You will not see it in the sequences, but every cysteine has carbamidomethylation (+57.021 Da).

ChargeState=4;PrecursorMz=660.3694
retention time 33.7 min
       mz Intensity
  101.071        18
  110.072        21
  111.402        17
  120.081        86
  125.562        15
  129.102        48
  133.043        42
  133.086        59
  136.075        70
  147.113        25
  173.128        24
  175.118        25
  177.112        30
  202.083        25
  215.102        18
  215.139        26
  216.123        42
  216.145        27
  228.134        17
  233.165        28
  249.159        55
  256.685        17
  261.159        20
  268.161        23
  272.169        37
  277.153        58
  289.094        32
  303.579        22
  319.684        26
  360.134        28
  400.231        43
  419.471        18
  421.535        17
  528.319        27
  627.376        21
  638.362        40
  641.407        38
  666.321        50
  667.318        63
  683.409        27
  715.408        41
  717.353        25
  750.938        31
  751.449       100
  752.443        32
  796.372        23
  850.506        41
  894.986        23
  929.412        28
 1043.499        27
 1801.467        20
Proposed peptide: KLNPNALVCQALTVM[Oxidation]NTIIKQPR
Estimated confidence: 90%
Alternative assignments: none found
Modified residues: oxidation on M15
Theoretical neutral mass: 2637.4458 Da
Error: +1.0 ppm
Bond coverage: 10 of 22
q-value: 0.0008
Source protein: Polar tube protein 2 (H312_03393, A0A059EWU7)
Protein positions: 150-172
Organism: Anncaliia algerae
Measured neutral mass: 2637.448 Da
What each peak is:
- 101.071: imm Q
- 133.043: imm C(cam)
- 175.118: y1
- 272.169: y2
- 319.684: b6^2
- 360.134: internal-CQA
- 400.231: y3
- 528.319: y4
- 638.362: b6
- 641.407: y5
- 683.409: y12-CH4SO^2
- 715.408: y12^2
- 750.938: y13^2
- 751.449: b7
- 850.506: b8
- 894.986: y15^2

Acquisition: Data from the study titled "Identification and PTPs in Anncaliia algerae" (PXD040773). The sample material stems from Anncaliia algerae. The sample: material: purified polar tubes from germinated spores; extract: total extract: 2.5% SDS with 100 mM DTT. Proteins were digested with trypsin. Spectra were acquired by HCD fragmentation; the instrument was Q Exactive HF.